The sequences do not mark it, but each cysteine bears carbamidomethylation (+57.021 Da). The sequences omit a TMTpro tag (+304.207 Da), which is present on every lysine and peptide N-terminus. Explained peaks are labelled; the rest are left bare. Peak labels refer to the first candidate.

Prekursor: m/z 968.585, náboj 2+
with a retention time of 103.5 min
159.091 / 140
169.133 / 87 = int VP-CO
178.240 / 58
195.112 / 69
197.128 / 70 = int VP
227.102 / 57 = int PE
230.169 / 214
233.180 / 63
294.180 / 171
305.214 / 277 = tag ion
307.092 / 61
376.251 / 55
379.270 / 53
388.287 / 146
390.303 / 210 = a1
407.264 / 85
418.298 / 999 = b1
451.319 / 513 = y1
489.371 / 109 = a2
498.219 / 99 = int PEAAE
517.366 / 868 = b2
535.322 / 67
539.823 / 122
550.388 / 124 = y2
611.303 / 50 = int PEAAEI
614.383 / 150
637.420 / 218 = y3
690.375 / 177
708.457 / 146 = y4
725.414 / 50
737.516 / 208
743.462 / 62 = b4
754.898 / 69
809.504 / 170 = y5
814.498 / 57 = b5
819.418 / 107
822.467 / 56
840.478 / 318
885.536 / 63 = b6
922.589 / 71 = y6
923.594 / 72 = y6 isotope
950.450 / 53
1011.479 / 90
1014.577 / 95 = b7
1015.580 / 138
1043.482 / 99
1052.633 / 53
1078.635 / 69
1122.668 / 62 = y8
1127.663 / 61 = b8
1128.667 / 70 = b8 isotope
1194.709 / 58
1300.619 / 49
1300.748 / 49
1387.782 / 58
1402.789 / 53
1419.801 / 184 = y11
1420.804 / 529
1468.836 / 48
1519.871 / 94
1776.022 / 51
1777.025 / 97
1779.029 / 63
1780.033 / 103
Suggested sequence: LVPEAAEITASVK
ID confidence: 0.99
Modified residues: only the fixed ones; Elemental formula: C75[13C]14H152N16[15N]4O26; Intensity explained: 53%; Bonds covered: 11 of 12; From protein: Protein RUFY3 (RUFY3, Q7L099); Species: Homo sapiens

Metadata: The sample analysed here came from Homo sapiens. The sample: strain: GSC456; material: glioblastoma stem cells; health: glioblastoma; fraction: 04. Protein digestion was performed with trypsin. MS2 spectra: HCD, acquired on Orbitrap Fusion Lumos.